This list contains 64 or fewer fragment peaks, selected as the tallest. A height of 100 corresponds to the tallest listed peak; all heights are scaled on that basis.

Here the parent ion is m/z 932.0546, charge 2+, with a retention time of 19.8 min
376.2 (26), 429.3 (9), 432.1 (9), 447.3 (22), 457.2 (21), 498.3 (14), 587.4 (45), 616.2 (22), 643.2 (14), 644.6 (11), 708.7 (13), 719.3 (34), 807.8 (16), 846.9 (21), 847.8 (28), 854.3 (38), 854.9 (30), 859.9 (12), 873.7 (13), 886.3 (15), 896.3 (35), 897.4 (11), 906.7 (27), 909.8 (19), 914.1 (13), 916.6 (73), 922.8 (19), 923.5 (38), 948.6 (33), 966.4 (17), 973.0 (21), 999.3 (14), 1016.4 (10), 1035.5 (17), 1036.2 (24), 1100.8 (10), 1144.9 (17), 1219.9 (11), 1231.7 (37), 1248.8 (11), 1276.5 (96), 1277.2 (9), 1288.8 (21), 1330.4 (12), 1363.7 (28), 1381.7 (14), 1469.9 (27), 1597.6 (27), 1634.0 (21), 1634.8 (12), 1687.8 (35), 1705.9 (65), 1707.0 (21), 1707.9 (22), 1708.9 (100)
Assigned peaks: 376.2 = y_1 +K(+229.16); 447.3 = y_2 +A; 719.3 = y_5 +SGQ; 948.6 = y_8 +TGA; 1035.5 = y_9 +S; 1219.9 = y_11 +PS; 1276.5 = y_12 +G; 587.4 = b_1 +(+229.16)-K(+229.16); 644.6 = b_2 +G; 1016.4 = b_6; 1231.7 = b_9 +GAS; 1288.8 = b_10 +G; 429.3 = y_2-H2O; 1469.9 = b_12-H2O; 616.2 = a_2 or b_9(2+); 923.5 = precursor-H2O(2+)
Peptide call: (+229.16)-K(+229.16)GPSSTGASGQAK(+229.16) (confidence 90%)
Modifications: a TMT 6/10/11-plex tag on the N-terminus, a TMT 6/10/11-plex tag on K1 and a TMT 6/10/11-plex tag on K13 | Molecular formula: C71[13C]12H142N19[15N]3O25 | Calculated monoisotopic mass: 1862.0830 Da | Error: +6.2 ppm | Intensity explained: 33% | Cleavages seen: 10 of 12 | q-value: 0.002

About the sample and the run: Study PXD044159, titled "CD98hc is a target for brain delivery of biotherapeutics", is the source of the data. Sample organism: Homo sapiens. Digested with trypsin. Tandem mass spectra were obtained on Orbitrap Fusion by means of CID fragmentation. Expect fragment mass errors of up to 0.5 m/z.